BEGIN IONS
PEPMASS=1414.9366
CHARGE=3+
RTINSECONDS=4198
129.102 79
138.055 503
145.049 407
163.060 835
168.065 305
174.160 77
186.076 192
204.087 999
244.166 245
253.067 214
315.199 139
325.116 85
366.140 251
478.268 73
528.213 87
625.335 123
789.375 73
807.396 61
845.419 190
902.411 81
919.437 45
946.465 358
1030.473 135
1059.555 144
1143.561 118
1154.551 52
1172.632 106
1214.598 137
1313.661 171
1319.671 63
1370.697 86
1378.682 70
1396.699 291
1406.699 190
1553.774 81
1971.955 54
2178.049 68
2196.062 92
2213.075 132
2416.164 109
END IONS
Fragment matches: 129.102 y1-H2O+, 138.055 ox HexNAc fragment, 168.065 ox HexNAc-2H2O, 186.076 ox HexNAc-H2O, 204.087 ox HexNAc, 244.166 y2+, 315.199 y3+, 366.140 ox HexHexNAc, 478.268 y4+, 625.335 y5+, 789.375 b7-H2O+, 807.396 b7+, 845.419 y7+, 946.465 y8+, 1059.555 y9+, 1154.551 b10+, 1172.632 y10+, 1319.671 y11+, 1406.699 y12+, 1553.774 y13+, 2213.075 Y0+, 2416.164 Y1+
Interpretation: EITTTNFSM[+15.9949]LITGYFYAPK plus an N-glycan near 2029 Da; its composition is open, taking the precursor as the M+1 isotope peak
Probability: 0.90
Neutral mass: 4241.788 Da

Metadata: Digestion: trypsin.